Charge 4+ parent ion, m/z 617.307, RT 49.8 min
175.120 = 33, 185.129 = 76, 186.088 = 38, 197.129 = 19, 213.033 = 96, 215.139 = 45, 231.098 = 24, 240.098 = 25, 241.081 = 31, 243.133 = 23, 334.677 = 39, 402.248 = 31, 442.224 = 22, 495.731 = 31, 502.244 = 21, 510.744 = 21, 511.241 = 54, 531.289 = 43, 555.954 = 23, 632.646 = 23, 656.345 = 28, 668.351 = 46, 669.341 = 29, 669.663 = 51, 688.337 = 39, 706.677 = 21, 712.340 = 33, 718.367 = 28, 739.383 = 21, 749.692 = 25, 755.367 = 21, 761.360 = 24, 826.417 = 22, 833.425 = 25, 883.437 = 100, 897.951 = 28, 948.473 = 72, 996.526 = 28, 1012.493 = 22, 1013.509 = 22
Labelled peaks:
m/z 175.120: y(1)
m/z 185.129: b(2)
m/z 215.139: internal LE-CO
m/z 231.098: internal TE
m/z 243.133: internal LE
m/z 334.677: y(5)++
m/z 402.248: y(3)
m/z 442.224: y(8)++
m/z 531.289: y(4)
m/z 555.954: y(14)+++
m/z 632.646: y(16)+++
m/z 668.351: y(5)
m/z 739.383: y(6)
m/z 761.360: y(19)+++
m/z 826.417: y(7)
m/z 833.425: y(14)++
m/z 883.437: y(8)
m/z 897.951: y(15)++
m/z 948.473: y(16)++
m/z 996.526: y(9)
m/z 1012.493: y(17)++
Proposed sequence: ALEEQTEQREQQLGSAHEVQR
Confidence: very strong
Mods: none; Chemical formula: C100H164N34O39; Share of listed intensity explained: 55%; Bond coverage: 13 of 20; Measured neutral mass: 2465.199 Da

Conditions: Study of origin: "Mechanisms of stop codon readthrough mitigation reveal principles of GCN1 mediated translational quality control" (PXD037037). Species listed for the study: Caenorhabditis elegans and Homo sapiens. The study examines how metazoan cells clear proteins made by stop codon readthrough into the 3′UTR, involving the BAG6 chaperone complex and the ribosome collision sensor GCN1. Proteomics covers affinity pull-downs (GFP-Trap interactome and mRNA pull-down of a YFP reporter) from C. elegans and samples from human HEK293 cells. The digesting enzyme was trypsin. How were the spectra acquired? On Q Exactive HF, using HCD.